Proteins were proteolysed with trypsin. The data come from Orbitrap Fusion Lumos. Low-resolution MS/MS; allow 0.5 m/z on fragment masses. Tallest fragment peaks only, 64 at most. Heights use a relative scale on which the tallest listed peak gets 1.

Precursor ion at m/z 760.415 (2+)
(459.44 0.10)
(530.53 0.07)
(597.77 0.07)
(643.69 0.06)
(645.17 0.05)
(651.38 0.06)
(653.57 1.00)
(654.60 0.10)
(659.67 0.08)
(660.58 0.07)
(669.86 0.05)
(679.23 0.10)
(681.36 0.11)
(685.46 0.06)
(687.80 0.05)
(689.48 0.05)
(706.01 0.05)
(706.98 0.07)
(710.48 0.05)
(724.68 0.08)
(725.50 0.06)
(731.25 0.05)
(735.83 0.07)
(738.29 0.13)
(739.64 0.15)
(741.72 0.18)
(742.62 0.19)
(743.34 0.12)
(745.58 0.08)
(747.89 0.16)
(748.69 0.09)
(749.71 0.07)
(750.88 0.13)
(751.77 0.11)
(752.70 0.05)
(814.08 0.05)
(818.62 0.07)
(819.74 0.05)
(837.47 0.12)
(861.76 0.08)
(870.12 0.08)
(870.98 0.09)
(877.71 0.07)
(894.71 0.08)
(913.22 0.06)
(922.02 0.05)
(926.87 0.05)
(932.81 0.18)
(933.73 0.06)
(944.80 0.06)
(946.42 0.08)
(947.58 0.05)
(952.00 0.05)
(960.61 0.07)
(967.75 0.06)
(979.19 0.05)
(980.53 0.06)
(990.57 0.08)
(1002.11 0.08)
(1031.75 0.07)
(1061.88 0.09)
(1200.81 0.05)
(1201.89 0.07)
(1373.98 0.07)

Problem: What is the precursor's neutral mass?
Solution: Subtract 1.00728 from the m/z and multiply the result by 2: 1518.815 Da.

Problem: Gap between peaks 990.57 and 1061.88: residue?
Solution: The spacing comes out at 71.31. That corresponds to alanine (A), residue mass 71.04.

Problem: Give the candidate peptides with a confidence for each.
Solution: DVPYIASMIAQLAK
ID confidence: near certain

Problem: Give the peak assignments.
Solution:
  459.44 y(4)
  530.53 y(5)
  643.69 y(6)
  861.76 y(8)
  932.81 y(9)
  653.57 y(12)²⁺
  659.67 b(6)
  877.71 b(8)
  990.57 b(9)
  1061.88 b(10)
  1373.98 b(13)
  933.73 y(9) M+1